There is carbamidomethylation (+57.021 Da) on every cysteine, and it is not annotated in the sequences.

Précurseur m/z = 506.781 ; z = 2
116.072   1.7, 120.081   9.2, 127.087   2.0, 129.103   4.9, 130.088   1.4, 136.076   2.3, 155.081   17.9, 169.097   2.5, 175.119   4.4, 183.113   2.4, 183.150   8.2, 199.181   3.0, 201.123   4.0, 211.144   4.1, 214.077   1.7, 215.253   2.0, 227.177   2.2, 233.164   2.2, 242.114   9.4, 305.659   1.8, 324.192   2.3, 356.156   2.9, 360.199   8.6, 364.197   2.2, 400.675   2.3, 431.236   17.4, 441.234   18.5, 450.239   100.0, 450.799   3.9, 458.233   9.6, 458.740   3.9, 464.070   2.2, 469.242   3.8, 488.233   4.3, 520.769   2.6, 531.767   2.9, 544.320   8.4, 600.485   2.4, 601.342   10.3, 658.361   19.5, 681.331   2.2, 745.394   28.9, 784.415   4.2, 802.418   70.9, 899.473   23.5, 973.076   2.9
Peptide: IPGSGGIAGQR
Match probability: 0.99
Modified residues: none | Formula: C42H73N15O14 | Bond coverage: 9 of 10 | From protein: Mitochondrial 10-formyltetrahydrofolate dehydrogenase (ALDH1L2, Q3SY69) | Position in protein: 647-657 | Species: Homo sapiens | Neutral mass: 1011.547 Da | Order not fixed by the main ion series: G9-Q10
Fragment annotation:
116.072   1.7 n/a, 120.081   9.2 n/a, 127.087   2.0 int(PG-CO), 129.103   4.9 n/a, 130.088   1.4 n/a, 136.076   2.3 n/a, 155.081   17.9 int(PG), 169.097   2.5 n/a, 175.119   4.4 y1, 183.113   2.4 n/a, 183.150   8.2 a2, 199.181   3.0 n/a, 201.123   4.0 n/a, 211.144   4.1 b2, 214.077   1.7 n/a, 215.253   2.0 n/a, 227.177   2.2 n/a, 233.164   2.2 n/a, 242.114   9.4 int(PGS), 305.659   1.8 n/a, 324.192   2.3 n/a, 356.156   2.9 int(PGSGG), 360.199   8.6 y3, 364.197   2.2 y8-H2O²⁺, 400.675   2.3 n/a, 431.236   17.4 y4, 441.234   18.5 y10-H2O²⁺, 450.239   100.0 y10²⁺, 450.799   3.9 n/a, 458.233   9.6 n/a, 458.740   3.9 n/a, 464.070   2.2 n/a, 469.242   3.8 b6, 488.233   4.3 n/a, 520.769   2.6 n/a, 531.767   2.9 n/a, 544.320   8.4 y5, 600.485   2.4 n/a, 601.342   10.3 y6, 658.361   19.5 y7, 681.331   2.2 n/a, 745.394   28.9 y8, 784.415   4.2 n/a, 802.418   70.9 y9, 899.473   23.5 y10, 973.076   2.9 n/a

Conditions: Sample source (organism): Homo sapiens. MS2 fragmentation method: HCD.